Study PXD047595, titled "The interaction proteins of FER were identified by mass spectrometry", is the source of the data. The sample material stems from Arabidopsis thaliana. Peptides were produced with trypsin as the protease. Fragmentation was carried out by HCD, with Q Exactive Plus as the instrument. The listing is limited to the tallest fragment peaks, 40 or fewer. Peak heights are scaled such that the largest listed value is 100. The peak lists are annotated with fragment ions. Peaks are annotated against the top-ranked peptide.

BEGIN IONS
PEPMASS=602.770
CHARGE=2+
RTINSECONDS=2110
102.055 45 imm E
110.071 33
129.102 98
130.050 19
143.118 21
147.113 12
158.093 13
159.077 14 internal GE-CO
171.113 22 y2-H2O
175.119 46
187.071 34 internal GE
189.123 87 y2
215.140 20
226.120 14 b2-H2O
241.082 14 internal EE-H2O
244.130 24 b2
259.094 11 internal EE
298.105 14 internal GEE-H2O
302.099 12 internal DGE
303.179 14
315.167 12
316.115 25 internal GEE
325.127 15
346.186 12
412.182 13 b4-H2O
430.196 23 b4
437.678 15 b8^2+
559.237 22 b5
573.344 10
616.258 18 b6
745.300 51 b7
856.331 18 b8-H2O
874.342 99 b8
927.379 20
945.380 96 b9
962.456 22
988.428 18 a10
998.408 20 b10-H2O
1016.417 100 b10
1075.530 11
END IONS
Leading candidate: KDGEEGEEAAVA, very strong
Intensity explained: 68%
Cleavages seen: 8 of 11
Protein: Small ribosomal subunit protein eS8z (RPS8A, Q93VG5)
Taxon: Arabidopsis thaliana
Termini: one end was not made by the enzyme